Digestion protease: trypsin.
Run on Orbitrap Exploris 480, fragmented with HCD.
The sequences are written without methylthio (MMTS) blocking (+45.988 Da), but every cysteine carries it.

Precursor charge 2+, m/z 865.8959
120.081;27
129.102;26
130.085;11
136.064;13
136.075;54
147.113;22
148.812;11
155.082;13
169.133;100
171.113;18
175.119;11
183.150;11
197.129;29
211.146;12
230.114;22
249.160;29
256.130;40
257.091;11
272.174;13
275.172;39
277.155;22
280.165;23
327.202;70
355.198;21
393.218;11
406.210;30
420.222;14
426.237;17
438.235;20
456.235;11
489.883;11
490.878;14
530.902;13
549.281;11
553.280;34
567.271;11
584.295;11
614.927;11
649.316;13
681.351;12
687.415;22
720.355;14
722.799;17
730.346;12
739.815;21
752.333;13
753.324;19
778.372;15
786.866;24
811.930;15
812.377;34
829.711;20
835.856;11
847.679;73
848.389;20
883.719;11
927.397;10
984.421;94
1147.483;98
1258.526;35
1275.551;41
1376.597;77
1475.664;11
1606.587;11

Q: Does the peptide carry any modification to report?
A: Nope.

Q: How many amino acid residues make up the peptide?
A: Peptide length = 16 residues.

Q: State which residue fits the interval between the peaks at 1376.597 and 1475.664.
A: That is a gap of 99.067, so it matches valine (V) (residue mass 99.068).

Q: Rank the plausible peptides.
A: {"TGPVTQYGDMQFMGAK": "99%"}

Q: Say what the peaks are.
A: 147.113 -> y1; 275.172 -> y3; 406.210 -> y4; 553.280 -> y5; 681.351 -> y6; 812.377 -> y7; 927.397 -> y8; 984.421 -> y9; 1147.483 -> y10; 1275.551 -> y11; 1376.597 -> y12; 1475.664 -> y13; 786.866 -> y14++; 256.130 -> b3; 355.198 -> b4; 584.295 -> b6; 129.102 -> y1-H2O; 130.085 -> y1-NH3; 1258.526 -> y11-NH3; 438.235 -> b5-H2O; 567.271 -> b6-NH3; 730.346 -> b7-NH3; 327.202 -> a4; 155.082 -> internal GP; 169.133 -> internal PV-CO; 197.129 -> internal PV; 230.114 -> internal TQ; 426.237 -> internal PVTQ; 120.081 -> immonium F; 136.075 -> immonium Y

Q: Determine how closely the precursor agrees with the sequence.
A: Theoretical m/z = 865.8975, thus error = -1.8 ppm.

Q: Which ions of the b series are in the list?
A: b3, b4 and b6.

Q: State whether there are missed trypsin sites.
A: Missed sites: 0.